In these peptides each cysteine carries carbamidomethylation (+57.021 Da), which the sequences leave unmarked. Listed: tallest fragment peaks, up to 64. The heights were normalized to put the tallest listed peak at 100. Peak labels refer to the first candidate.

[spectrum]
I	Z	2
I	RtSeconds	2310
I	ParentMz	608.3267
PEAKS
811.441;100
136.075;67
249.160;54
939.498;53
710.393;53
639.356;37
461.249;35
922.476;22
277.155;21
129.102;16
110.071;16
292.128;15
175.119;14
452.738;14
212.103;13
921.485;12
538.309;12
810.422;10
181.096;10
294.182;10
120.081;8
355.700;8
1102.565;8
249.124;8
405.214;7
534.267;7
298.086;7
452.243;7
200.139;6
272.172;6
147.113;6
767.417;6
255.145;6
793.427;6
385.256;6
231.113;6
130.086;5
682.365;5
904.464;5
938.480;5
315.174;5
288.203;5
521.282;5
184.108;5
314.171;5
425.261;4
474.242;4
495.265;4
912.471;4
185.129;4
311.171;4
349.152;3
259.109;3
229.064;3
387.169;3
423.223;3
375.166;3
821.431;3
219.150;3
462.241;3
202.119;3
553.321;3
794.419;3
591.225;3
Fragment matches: {"811.441": "y7", "136.075": "immonium Y", "249.160": "a2", "939.498": "y8", "710.393": "y6", "639.356": "y5", "461.249": "y8-H2O^2", "922.476": "y8-NH3", "277.155": "b2", "110.071": "immonium H", "292.128": "int YQ", "175.119": "y1", "921.485": "y8-H2O", "538.309": "y4", "355.700": "y6^2", "1102.565": "y9", "405.214": "b3", "272.172": "y2", "255.145": "y2-NH3", "793.427": "y7-H2O", "385.256": "y3", "794.419": "y7-NH3"}
Likeliest peptide: IYQTATH(ox)LPR
Match probability: 90%
Mods: oxidation on H7; Calculated monoisotopic mass: 1214.6408 Da; Error: -1.6 ppm; Backbone bonds with an ion: 9 of 9; Neutral mass: 1214.639 Da; Order not fixed by the main ion series: none

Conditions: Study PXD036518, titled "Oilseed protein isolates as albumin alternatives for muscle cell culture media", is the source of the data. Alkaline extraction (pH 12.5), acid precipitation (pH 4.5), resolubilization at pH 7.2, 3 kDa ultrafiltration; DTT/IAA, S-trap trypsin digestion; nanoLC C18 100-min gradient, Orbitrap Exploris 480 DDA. Conditions of this sample: organism: Brassica napus; material: rapeseed protein isolate; extract: alkaline extraction, acid precipitation, soluble at pH 7.2, ultrafiltration 3 kDa. Digestion protease: trypsin. Spectra from Orbitrap Exploris 480, fragmentation method HCD.